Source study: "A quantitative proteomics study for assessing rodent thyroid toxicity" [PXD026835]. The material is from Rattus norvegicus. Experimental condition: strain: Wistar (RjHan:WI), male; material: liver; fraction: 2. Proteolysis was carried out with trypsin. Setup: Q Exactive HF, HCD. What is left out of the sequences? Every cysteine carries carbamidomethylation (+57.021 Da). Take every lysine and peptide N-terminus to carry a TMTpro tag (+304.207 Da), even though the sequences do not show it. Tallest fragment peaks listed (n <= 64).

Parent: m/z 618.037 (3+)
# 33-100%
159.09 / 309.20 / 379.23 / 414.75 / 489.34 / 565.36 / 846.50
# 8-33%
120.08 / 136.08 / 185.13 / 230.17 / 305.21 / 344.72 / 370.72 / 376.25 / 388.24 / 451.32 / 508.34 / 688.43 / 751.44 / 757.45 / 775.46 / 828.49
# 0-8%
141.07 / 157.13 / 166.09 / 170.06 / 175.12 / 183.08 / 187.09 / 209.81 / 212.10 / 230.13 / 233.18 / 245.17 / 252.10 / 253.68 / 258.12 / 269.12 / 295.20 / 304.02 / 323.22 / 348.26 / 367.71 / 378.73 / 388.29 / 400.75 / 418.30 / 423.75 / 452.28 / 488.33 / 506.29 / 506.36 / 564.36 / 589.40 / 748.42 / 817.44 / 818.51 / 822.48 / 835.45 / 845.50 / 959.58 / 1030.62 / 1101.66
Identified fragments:
y1	451.32
y2	508.34
y3	565.36
y4	751.44
y5	822.48
b1	376.25
b2	489.34
b4	688.43
b5	775.46
b6	846.50
b7	959.58
b8	1030.62
b9	1101.66
y4-NH3^2	367.71
b5-H2O	757.45
b6-H2O	828.49
a1	348.26
a3	589.40
a6	818.51
internal AL-CO	157.13
internal AL	185.13
internal AW-CO	230.13
internal AW	258.12
Imm-W	159.09
tag ion	305.21
Proposed peptide: ALQASALAAWGGK
Probability: 99%
Modified residues: only the fixed ones
Calculated mass: 1851.0864 Da
Intensity explained: 52%
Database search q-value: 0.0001
Residues the ladder does not order: Q3-A4